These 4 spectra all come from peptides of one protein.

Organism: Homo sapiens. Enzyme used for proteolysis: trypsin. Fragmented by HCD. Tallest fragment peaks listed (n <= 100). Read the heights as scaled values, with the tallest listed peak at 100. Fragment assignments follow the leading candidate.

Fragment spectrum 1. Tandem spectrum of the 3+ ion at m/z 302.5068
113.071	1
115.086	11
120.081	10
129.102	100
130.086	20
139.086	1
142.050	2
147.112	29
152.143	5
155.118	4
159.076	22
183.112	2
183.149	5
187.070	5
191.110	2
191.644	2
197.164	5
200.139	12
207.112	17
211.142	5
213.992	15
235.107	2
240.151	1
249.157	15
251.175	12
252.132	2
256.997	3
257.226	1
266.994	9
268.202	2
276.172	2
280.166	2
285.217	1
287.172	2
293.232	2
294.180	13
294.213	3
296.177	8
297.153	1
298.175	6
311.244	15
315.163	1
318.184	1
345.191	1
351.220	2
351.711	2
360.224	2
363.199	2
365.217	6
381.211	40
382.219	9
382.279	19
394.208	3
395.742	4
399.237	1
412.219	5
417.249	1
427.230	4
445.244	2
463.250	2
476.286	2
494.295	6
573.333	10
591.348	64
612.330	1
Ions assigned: 147.112 is y1, 294.180 is y2, 381.211 is y3, 191.110 is y3^2, 494.295 is y4, 591.348 is y5, 296.177 is y5^2, 360.224 is y6^2, 395.742 is y7^2, 187.070 is b2, 315.163 is b3, 412.219 is b4, 612.330 is b6, 129.102 is y1-H2O, 130.086 is y1-NH3, 276.172 is y2-H2O, 363.199 is y3-H2O, 476.286 is y4-H2O, 573.333 is y5-H2O, 351.220 is y6-H2O^2, 351.711 is y6-NH3^2, 297.153 is b3-H2O, 394.208 is b4-H2O, 159.076 is a2, 287.172 is a3, 183.149 is int(PL-CO), 200.139 is int(AK), 207.112 is int(SF-CO), 211.142 is int(PL), 235.107 is int(SF), 280.166 is int(PLS-H2O), 298.175 is int(PLS), 445.244 is int(PLSF), 120.081 is immonium F
Sequences that fit:
1) N(+0.98)AKPLSFK (prob. 0.99)

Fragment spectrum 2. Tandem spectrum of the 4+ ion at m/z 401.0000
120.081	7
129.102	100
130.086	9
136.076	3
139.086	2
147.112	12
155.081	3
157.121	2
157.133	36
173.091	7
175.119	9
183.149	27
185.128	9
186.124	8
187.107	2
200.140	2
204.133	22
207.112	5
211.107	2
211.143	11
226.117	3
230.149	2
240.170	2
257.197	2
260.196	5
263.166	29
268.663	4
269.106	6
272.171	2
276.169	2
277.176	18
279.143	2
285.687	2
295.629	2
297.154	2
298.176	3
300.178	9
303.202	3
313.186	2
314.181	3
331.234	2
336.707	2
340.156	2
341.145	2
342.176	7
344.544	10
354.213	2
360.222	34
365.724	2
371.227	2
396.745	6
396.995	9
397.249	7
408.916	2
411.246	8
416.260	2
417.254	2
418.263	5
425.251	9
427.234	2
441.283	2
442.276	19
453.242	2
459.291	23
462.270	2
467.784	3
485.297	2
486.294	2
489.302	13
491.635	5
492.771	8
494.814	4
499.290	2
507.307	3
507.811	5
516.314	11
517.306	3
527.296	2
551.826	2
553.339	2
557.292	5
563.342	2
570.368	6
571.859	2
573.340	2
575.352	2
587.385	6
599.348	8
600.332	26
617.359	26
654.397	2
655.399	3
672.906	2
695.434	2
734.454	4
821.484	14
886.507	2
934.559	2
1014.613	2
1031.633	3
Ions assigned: 147.112 is y1, 204.133 is y2, 303.202 is y3, 360.222 is y4, 459.291 is y5, 230.149 is y5^2, 587.385 is y6, 734.454 is y7, 821.484 is y8, 411.246 is y8^2, 934.559 is y9, 467.784 is y9^2, 1031.633 is y10, 516.314 is y10^2, 344.544 is y10^3, 672.906 is y13^2, 491.635 is y14^3, 257.197 is b2, 129.102 is b2^2, 186.124 is b3^2, 442.276 is b4, 570.368 is b5, 285.687 is b5^2, 1014.613 is b9, 507.811 is b9^2, 571.859 is b10^2, 130.086 is y1-NH3, 187.107 is y2-NH3, 507.307 is y10-H2O^2, 240.170 is b2-NH3, 354.213 is b3-NH3, 425.251 is b4-NH3, 553.339 is b5-NH3, 277.176 is b5-NH3^2, 499.290 is b9-NH3^2, 563.342 is b10-NH3^2, 396.745 is p-NH3^4, 183.149 is int(PL-CO), 200.140 is int(AK), 211.143 is int(PL), 276.169 is int(FK), 298.176 is int(PLS), 313.186 is int(VGVG), 314.181 is int(KNA), 462.270 is int(SFKV), 573.340 is int(PLSFK), 120.081 is immonium F, 396.995 is p-NH3^4 13C, 397.249 is p-NH3^4 13C2
Sequences that fit:
1) KKNAKPLSFKVGVGK (prob. 0.99)

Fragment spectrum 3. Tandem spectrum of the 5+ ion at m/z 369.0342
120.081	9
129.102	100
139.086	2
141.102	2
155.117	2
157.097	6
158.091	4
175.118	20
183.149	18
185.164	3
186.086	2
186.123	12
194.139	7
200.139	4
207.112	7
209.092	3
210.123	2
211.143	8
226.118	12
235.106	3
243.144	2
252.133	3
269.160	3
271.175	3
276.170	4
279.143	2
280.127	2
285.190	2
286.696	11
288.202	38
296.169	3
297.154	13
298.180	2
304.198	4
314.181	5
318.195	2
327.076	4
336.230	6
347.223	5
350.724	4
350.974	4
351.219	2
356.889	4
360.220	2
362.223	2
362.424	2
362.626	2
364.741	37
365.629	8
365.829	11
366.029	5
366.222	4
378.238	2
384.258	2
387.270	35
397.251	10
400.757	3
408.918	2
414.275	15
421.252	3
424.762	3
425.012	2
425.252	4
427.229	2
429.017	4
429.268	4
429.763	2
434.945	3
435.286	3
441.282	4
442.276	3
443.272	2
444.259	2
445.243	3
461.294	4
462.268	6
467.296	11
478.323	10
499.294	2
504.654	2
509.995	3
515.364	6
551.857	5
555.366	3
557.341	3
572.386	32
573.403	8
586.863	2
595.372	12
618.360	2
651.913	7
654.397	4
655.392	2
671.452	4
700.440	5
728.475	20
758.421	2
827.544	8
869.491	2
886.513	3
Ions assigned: 175.118 is y1, 288.202 is y2, 387.270 is y3, 194.139 is y3^2, 515.364 is y4, 572.386 is y5, 286.696 is y5^2, 671.452 is y6, 336.230 is y6^2, 728.475 is y7, 364.741 is y7^2, 827.544 is y8, 414.275 is y8^2, 478.323 is y9^2, 551.857 is y10^2, 595.372 is y11^2, 397.251 is y11^3, 651.913 is y12^2, 434.945 is y12^3, 700.440 is y13^2, 467.296 is y13^3, 509.995 is y14^3, 243.144 is b2, 314.181 is b3, 442.276 is b4, 886.513 is b8, 557.341 is b10^2, 158.091 is y1-NH3, 271.175 is y2-NH3, 586.863 is y11-NH3^2, 226.118 is b2-NH3, 296.169 is b3-H2O, 297.154 is b3-NH3, 425.252 is b4-NH3, 318.195 is b6-NH3^2, 869.491 is b8-NH3, 499.294 is b9-NH3^2, 365.629 is p-NH3^5, 129.102 is int(VG-CO), 157.097 is int(VG), 183.149 is int(PL-CO), 186.086 is int(NA), 186.123 is int(GK), 200.139 is int(AK), 207.112 is int(SF-CO), 211.143 is int(PL), 235.106 is int(SF), 276.170 is int(FK), 285.190 is int(KVG), 384.258 is int(KVGV), 445.243 is int(PLSF), 462.268 is int(SFKV), 120.081 is immonium F, 365.829 is p-NH3^5 13C, 366.029 is p-NH3^5 13C2
Sequences that fit:
1) KNAKPLSFKVGVGKVIR (prob. 0.99)

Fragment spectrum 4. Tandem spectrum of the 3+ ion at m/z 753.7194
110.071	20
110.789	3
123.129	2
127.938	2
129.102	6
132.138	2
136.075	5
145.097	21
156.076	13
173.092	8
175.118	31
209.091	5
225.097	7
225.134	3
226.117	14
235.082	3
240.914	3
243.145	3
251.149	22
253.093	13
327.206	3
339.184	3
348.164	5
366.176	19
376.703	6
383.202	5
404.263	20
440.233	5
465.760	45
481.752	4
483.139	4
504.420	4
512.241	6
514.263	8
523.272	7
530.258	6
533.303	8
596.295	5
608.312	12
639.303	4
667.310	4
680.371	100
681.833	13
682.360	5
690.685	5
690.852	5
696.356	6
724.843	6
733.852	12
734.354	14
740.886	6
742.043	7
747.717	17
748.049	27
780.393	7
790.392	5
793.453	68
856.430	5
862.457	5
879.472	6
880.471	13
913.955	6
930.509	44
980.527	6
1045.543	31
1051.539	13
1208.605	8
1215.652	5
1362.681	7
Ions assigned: 175.118 is y1, 404.263 is y3, 533.303 is y4, 680.371 is y5, 793.453 is y6, 930.509 is y7, 465.760 is y7^2, 1045.543 is y8, 523.272 is y8^2, 1208.605 is y9, 690.852 is y11^2, 696.356 is y17^3, 173.092 is b2, 530.258 is b5, 667.310 is b6, 780.393 is b7, 879.472 is b8, 440.233 is b8^2, 980.527 is b9, 1051.539 is b10, 733.852 is b13^2, 790.392 is b14^2, 514.263 is y8-H2O^2, 596.295 is y9-NH3^2, 1362.681 is y11-H2O, 681.833 is y11-H2O^2, 913.955 is y15-H2O^2, 512.241 is b5-H2O, 862.457 is b8-NH3, 481.752 is b9-H2O^2, 724.843 is b13-H2O^2, 145.097 is a2, 747.717 is p-H2O^3, 748.049 is p-NH3^3, 225.097 is int(DH-CO), 243.145 is int(NK), 251.149 is int(HL), 253.093 is int(DH), 366.176 is int(DHL), 110.071 is immonium H, 136.075 is immonium Y, 734.354 is b13^2 13C
Sequences that fit:
1) TANKDHLVTAYN(+0.98)HLFETKR (prob. 0.99)

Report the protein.
Peptidyl-prolyl cis-trans isomerase FKBP3 (FKBP3, Q00688).

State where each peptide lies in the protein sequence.
TANKDHLVTAYNHLFETKR (53-71), KKNAKPLSFKVGVGK (156-170), KNAKPLSFKVGVGKVIR (157-173), NAKPLSFK (158-165).

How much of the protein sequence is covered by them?
37 of its 224 residues (17%).